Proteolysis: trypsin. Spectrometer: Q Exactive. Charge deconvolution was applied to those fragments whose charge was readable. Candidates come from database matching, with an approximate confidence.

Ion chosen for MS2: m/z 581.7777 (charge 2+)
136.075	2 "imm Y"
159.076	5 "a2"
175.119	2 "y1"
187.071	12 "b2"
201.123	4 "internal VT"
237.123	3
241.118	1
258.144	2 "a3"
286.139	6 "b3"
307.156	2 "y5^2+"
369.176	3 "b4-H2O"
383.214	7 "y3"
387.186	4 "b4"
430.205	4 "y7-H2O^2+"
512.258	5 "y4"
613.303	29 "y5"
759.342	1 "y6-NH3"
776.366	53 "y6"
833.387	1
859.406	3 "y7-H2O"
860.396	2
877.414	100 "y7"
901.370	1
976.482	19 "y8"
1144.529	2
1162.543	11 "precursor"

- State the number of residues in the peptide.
  Length: 10 residues.

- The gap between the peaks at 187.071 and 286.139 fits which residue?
  Difference 99.068, in line with valine (V) (residue mass 99.068).

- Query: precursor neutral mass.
  The m/z less the proton mass (1.00728), all multiplied by 2, is 1161.541 Da.

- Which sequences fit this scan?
  DAVTYTEHAR (99%)

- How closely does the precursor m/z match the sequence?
  The calculated m/z is 581.7780, so the error is -0.5 ppm.

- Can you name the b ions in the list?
  b2, b3 and b4.

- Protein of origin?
  Histone H4 (At1g07660, P59259), residues 69 to 78; number of other genes with the same peptide: 1.